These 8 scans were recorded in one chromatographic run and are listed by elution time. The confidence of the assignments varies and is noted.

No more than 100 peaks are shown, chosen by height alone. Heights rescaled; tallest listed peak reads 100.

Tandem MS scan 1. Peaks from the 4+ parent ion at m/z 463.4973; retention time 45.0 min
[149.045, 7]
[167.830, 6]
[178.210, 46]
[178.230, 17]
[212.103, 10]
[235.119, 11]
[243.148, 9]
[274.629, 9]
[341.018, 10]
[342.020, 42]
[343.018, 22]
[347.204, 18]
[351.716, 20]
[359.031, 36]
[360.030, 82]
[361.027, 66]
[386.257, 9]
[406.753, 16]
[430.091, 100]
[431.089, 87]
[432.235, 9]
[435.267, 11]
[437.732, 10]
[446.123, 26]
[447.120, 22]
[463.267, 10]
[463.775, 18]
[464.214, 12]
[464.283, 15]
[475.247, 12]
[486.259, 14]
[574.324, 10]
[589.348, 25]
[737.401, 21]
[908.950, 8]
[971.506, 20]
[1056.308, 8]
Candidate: LFHTAPNVPHYAK(+114.04)NK
How sure: medium, 80%
Other contenders: LFHTAPNVPHYAKNK(+114.04) (very low, 5%)
Organism: Homo sapiens | Neutral mass: 1849.960 Da
Ions assigned for the leading candidate:
mz,ion
574.32,y4
737.40,y5
437.73,y6²⁺
971.51,y7
486.26,y7²⁺
243.15,b2-H2O

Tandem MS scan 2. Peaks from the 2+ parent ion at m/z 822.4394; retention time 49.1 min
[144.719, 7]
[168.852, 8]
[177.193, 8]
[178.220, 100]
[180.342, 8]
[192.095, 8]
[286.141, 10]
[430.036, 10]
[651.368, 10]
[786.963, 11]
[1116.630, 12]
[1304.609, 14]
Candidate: DAVNQNTK(+114.04)LLQSAK
How sure: low, 50%
Other contenders: DAVNQNTKLLQSAK(+114.04) (very low, 5%)
Neutral mass: 1642.864 Da
Ions assigned for the leading candidate:
mz,ion
1116.63,y9
286.14,b3

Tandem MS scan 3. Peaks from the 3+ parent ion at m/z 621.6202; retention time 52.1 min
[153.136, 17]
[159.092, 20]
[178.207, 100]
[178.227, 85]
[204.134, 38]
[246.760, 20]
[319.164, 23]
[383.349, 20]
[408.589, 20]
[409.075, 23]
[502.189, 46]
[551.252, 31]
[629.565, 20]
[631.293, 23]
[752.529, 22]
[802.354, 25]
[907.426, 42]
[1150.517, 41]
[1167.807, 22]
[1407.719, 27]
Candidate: NQDNLQGWNK(+114.04)TMDGK
How sure: fairly high, 90%
Chemical formula: C76H119N25O28S | Intensity explained: 37% | Bonds covered: 5 of 14 | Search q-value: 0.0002 | Organism: Homo sapiens | Neutral mass: 1861.839 Da | Stretches of unproven order: N1-Q6, G7-W8, N9-K10, T11-M12, G14-K15
Ions assigned:
mz,ion
204.13,y2
319.16,y3
551.25,y5
907.43,y7
1150.52,y9
631.29,y10-NH3²⁺
802.35,y13-NH3²⁺
159.09,W immonium

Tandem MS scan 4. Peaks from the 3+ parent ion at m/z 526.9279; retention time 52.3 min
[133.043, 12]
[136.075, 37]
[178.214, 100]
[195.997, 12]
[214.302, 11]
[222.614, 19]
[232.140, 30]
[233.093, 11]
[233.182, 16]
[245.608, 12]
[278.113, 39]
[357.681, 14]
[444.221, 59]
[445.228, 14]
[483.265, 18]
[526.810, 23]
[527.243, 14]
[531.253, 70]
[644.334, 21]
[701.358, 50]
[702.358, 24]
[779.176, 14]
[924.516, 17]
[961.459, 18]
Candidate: YNVK(+114.04)C(+57.02)VGLSPDGR
How sure: high, 99%
Chemical formula: C66H107N21O22S | Intensity explained: 57% | Bonds covered: 6 of 12 | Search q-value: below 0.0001 | Organism: Homo sapiens | Neutral mass: 1577.762 Da | Stretches of unproven order: Y1-N2, V3-V6, P10-D11, G12-R13
Ions assigned:
mz,ion
232.14,y2
444.22,y4
222.61,y4²⁺
531.25,y5
644.33,y6
701.36,y7
278.11,b2
133.04,C(cam) immonium
136.08,Y immonium
445.23,y4 isotope
702.36,y7 isotope

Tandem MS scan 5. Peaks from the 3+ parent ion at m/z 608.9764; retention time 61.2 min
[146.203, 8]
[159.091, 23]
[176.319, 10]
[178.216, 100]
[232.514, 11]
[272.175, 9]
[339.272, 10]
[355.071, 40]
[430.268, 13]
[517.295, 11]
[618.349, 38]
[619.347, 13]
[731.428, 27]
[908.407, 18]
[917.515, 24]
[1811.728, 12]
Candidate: SAK(+114.04)SEYQWITSPSVK
How sure: fairly high, 90%
Chemical formula: C81H125N21O27 | Intensity explained: 42% | Bonds covered: 5 of 14 | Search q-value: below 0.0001 | Organism: Homo sapiens | Neutral mass: 1823.907 Da | Stretches of unproven order: S1-Q7, P12-K15
Ions assigned:
mz,ion
430.27,y4
517.30,y5
618.35,y6
731.43,y7
917.52,y8
908.41,b7
159.09,W immonium

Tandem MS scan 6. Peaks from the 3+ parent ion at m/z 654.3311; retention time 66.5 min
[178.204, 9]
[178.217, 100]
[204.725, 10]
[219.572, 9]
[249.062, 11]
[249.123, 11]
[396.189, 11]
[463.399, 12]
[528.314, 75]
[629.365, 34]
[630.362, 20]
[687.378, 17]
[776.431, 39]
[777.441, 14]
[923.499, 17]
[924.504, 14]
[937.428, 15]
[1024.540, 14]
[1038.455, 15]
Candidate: STNK(+114.04)GTAYTFFTPGNLK
How sure: fairly high, 90%
Chemical formula: C88H133N23O28 | Intensity explained: 55% | Bonds covered: 5 of 16 | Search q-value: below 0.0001 | Organism: Homo sapiens | Neutral mass: 1959.971 Da | Stretches of unproven order: S1-Y8, P13-K17
Ions assigned:
mz,ion
528.31,y5
629.37,y6
776.43,y7
923.50,y8
1024.54,y9
937.43,b8
249.12,int TF
396.19,int TFF
777.44,y7 isotope
924.50,y8 isotope

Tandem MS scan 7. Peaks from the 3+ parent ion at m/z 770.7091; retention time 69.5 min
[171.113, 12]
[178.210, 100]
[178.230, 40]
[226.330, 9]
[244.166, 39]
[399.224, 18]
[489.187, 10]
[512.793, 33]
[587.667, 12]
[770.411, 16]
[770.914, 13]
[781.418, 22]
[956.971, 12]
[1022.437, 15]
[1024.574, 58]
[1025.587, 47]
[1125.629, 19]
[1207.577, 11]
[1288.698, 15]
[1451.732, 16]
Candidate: LGLDSEEDYYTPQK(+114.04)VDVPK
How sure: fairly high, 90%
Chemical formula: C102H156N24O37 | Intensity explained: 54% | Bonds covered: 6 of 18 | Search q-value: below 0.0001 | Organism: Homo sapiens | Neutral mass: 2309.105 Da | Stretches of unproven order: L1-G2, L3-D4, S5-Y9, P12-V17, P18-K19
Ions assigned:
mz,ion
244.17,y2
1024.57,y8
512.79,y8²⁺
1125.63,y9
1288.70,y10
171.11,b2
399.22,b4
1022.44,b9
781.42,int PQK(+114.04)VDV
1025.59,y8 isotope

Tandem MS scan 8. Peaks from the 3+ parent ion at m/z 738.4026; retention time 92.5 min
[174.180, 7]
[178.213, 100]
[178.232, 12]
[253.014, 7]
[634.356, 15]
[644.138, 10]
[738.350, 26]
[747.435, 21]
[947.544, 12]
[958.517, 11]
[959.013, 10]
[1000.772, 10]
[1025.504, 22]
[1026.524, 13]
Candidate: (+42.01)-AALTAEHFAALQSLLK(+114.04)ASSK
How sure: fairly high, 90%
Chemical formula: C98H161N27O31 | Intensity explained: 33% | Bonds covered: 5 of 19 | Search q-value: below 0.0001 | Organism: Homo sapiens | Neutral mass: 2212.186 Da | Stretches of unproven order: A1-L3, T4-A10, L11-Q12, S13-L14, K16-K20
Ions assigned:
mz,ion
634.36,y5
747.44,y6
947.54,y8
958.52,y17²⁺
1025.50,b10
959.01,y17²⁺ isotope

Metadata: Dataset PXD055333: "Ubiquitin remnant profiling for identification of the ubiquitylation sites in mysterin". Source organism: Homo sapiens. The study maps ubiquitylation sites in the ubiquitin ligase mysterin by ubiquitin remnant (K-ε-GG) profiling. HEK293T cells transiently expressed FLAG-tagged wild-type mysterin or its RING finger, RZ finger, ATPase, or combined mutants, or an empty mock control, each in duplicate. The sample: strain: HEK293T; material: cells; extract: K-ε-GG ubiquitin remnant peptide enrichment. Peptides were produced with trypsin as the protease. Data were collected with HCD fragmentation on Orbitrap Fusion Lumos.